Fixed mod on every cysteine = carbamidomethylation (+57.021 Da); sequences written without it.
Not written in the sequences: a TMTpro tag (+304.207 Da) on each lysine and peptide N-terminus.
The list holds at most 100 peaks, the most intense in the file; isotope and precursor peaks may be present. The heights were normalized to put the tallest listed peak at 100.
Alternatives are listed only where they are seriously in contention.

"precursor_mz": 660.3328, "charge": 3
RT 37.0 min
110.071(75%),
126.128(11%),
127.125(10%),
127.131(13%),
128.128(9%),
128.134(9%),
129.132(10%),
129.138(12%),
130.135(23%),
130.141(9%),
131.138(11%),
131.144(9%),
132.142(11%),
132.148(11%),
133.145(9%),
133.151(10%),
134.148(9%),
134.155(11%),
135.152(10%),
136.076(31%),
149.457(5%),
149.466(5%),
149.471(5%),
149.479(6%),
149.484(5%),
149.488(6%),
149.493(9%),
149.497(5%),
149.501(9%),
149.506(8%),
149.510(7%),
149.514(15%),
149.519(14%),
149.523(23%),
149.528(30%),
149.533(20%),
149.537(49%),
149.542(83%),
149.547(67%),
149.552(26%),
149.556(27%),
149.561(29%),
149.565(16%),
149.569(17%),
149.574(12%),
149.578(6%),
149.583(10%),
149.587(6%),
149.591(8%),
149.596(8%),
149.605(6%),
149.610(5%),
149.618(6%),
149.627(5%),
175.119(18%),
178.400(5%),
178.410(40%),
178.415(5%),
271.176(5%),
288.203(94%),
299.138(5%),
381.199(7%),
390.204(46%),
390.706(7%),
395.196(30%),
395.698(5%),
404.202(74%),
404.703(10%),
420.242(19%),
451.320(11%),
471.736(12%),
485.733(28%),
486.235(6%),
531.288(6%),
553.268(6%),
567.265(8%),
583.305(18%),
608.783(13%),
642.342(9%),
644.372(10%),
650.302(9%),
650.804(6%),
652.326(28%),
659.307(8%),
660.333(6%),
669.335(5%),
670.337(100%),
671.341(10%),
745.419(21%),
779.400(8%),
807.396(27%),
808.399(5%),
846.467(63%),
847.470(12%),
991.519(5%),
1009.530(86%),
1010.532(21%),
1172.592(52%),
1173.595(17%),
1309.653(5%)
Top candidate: DYSHYYTTIQDLR
Estimated probability: 99%
Next best: none
Mods: only the fixed ones | Mass error: +0.4 ppm | Matched intensity: 60% | Bond coverage: 11 of 12 | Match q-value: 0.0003 | From protein: Keratin, type I cytoskeletal 19 (KRT19, P08727) | Observed mass: 1977.977 Da | Stretches of unproven order: Q10-D11
Peak assignments: 110.071 imm(H), 126.128 reporter, 127.125 reporter, 127.131 reporter, 128.128 reporter, 128.134 reporter, 129.132 reporter, 129.138 reporter, 130.135 reporter, 130.141 reporter, 131.138 reporter, 131.144 reporter, 132.142 reporter, 132.148 reporter, 133.145 reporter, 133.151 reporter, 134.148 reporter, 134.155 reporter, 135.152 reporter, 136.076 imm(Y), 175.119 y1, 271.176 y2-NH3, 288.203 y2, 395.196 b4-H2O²⁺, 395.698 b4-H2O²⁺+i, 404.202 b4²⁺, 404.703 b4²⁺+i, 420.242 b1, 485.733 b5²⁺, 486.235 b5²⁺+i, 531.288 y4, 567.265 b6²⁺, 583.305 b2, 608.783 b7-H2O²⁺, 642.342 a3, 644.372 y5, 652.326 b3-H2O, 660.333 precursor³⁺, 670.337 b3, 671.341 b3+i, 745.419 y6, 779.400 a4, 807.396 b4, 808.399 b4+i, 846.467 y7, 847.470 y7+i, 991.519 y8-H2O, 1009.530 y8, 1010.532 y8+i, 1172.592 y9, 1173.595 y9+i, 1309.653 y10

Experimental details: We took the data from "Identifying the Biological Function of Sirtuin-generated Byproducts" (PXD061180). Species: Homo sapiens. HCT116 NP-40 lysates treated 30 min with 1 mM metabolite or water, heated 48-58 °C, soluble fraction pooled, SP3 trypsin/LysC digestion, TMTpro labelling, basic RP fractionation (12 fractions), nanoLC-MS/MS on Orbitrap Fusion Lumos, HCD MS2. Sample conditions: strain: HCT116; material: cell lysate; extract: soluble fraction after 48-58 °C heat gradient; multiplexed treatments: water control, O-acetyl-ADP-ribose, ADP-ribose, nicotinamide, NAD, AMP (1 mM each). Proteins were proteolysed with trypsin. The instrument was Orbitrap Fusion Lumos, and the fragmentation method was HCD.